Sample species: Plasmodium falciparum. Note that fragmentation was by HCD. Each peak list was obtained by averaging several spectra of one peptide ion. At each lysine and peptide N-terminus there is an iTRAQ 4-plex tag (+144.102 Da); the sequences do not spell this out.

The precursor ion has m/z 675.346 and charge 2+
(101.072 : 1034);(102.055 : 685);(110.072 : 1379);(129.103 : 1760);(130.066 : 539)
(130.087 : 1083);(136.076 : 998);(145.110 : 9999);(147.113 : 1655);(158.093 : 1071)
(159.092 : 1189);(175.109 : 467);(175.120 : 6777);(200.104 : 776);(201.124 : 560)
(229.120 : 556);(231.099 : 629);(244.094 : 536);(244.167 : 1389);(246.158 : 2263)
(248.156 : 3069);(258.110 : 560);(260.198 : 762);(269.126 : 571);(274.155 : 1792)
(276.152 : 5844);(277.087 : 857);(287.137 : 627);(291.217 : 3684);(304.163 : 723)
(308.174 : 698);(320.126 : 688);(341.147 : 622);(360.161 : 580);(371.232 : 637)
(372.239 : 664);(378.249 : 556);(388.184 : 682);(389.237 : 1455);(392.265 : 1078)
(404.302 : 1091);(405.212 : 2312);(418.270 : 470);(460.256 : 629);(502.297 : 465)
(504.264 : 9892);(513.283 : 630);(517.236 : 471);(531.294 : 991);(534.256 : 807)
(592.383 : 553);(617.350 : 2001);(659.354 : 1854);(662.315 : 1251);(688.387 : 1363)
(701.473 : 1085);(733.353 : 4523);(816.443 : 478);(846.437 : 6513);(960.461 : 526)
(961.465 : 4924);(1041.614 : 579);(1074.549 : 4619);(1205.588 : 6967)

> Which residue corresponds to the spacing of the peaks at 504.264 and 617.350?
Observed difference: 113.086. Matching residue: leucine or isoleucine (L/I). Residue mass: 113.084.

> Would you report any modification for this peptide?
No, none.

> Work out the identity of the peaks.
175.120 y1 +R, 304.163 y2 +E, 405.212 y3 +T, 534.256 y4 +E, 662.315 y5 +Q, 733.353 y6 +A, 846.437 y7 +I, 961.465 y8 +D, 1074.549 y9 +I, 276.152 b1 +M, 389.237 b2 +I, 504.264 b3 +D, 617.350 b4 +I, 688.387 b5 +A, 816.443 b6 +Q, 158.093 y1-NH3, 287.137 y2-NH3, 388.184 y3-NH3, 248.156 a1, 200.104 AQ internal, 201.124 ID-CO internal, 229.120 ID internal, 231.099 ET internal, 258.110 QE internal, 101.072 immonium Q, 102.055 immonium E, 145.110 whole tag

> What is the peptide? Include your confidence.
MIDIAQETER - 99%